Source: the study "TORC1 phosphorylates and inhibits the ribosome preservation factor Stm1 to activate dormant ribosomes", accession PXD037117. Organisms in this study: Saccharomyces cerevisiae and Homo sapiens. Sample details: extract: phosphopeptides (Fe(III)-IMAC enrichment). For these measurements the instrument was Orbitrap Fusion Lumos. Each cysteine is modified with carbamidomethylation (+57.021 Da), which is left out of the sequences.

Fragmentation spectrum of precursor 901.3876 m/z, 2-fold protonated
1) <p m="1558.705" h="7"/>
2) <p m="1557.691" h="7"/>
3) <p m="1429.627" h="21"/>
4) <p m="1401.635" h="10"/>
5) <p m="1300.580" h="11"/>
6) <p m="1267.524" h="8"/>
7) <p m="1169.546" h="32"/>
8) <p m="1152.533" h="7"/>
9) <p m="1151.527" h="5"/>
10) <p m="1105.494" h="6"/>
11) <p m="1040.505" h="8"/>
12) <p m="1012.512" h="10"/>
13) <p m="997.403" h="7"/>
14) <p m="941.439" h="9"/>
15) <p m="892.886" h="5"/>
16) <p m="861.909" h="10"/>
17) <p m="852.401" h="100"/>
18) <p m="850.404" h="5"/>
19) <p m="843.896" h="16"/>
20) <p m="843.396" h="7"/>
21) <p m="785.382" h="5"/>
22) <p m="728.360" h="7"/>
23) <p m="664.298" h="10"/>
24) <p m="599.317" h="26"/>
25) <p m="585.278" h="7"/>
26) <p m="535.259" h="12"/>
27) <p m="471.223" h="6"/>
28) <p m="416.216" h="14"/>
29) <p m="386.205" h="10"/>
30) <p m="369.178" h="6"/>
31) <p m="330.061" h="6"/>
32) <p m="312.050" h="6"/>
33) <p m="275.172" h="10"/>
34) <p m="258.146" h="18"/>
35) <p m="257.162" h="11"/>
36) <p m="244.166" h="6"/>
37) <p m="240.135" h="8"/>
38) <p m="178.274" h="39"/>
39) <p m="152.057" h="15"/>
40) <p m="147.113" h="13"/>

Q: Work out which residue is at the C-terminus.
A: K, that is, lysine.

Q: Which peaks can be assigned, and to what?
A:
147.113 → y1
257.162 → y2-H2O
258.146 → y2-NH3
275.172 → y2
386.205 → y3-H2O
471.223 → b9-H3PO4^2
535.259 → y4
585.278 → b11-H3PO4^2
599.317 → b5
664.298 → y5
728.360 → b6
785.382 → b7
850.404 → y7
852.401 → prec-H3PO4^2
941.439 → b9-H3PO4
1040.505 → b10-H3PO4
1105.494 → y10-H3PO4
1169.546 → b11-H3PO4
1267.524 → b11
1300.580 → b12-H3PO4
1429.627 → b13-H3PO4
1557.691 → b14-H3PO4
1558.705 → b14-H3PO4+i

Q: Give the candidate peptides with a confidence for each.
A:
#1 RVVEDEGS[Phospho]SVEMEQK: 0.85
#2 RVVEDEGSS[Phospho]VEMEQK: 0.10

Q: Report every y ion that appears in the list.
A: y1, y2, y4, y5 and y7.

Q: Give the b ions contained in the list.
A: b5, b6, b7 and b11.